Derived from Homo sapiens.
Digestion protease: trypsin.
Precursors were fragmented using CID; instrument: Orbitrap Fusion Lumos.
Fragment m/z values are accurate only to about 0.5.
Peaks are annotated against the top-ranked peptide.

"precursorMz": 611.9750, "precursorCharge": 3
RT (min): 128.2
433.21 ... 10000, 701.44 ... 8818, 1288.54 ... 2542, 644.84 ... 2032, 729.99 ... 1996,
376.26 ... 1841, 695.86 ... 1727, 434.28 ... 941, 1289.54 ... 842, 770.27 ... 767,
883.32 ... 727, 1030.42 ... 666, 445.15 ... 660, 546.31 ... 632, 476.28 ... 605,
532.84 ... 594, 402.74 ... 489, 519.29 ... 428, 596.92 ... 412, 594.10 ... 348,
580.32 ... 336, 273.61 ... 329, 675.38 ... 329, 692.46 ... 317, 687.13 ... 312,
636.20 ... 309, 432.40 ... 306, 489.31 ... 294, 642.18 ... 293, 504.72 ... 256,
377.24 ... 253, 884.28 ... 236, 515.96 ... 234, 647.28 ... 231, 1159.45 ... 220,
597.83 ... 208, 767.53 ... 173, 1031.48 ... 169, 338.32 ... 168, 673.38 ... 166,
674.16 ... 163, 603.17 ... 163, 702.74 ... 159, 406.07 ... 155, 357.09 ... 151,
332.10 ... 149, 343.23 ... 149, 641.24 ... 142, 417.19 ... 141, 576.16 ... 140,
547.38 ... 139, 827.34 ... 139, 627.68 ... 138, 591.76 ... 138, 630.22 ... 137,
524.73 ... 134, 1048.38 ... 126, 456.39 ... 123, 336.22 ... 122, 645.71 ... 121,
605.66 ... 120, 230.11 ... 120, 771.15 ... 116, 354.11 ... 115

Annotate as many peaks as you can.
273.61 y3 2+, 376.26 y1, 377.24 y1 iso1, 402.74 y5 2+, 433.21 y2, 434.28 y2 iso1, 476.28 y6 2+, 515.96 b8 2+, 532.84 y7 2+, 546.31 y3, 547.38 y3 iso1, 580.32 b9 2+, 596.92 y8 2+, 642.18 b5, 644.84 b10 2+, 675.38 y4, 692.46 b11-H2O 2+, 701.44 b11 2+, 729.99 b12 2+, 770.27 b6, 771.15 b6 iso1, 883.32 b7, 884.28 b7 iso1, 1030.42 b8, 1031.48 b8 iso1, 1159.45 b9, 1288.54 b10, 1289.54 b10 iso1

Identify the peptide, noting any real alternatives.
FTDDYQLFEELGK(tmt) (0.99)

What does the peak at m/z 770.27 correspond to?
Peak m/z 770.27 -> b6: the first 6 residues (FTDDYQ), charge 1+.

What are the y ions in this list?
y1, y2, y3, y4, y5, y6, y7 and y8.

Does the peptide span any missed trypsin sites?
No missed cleavages.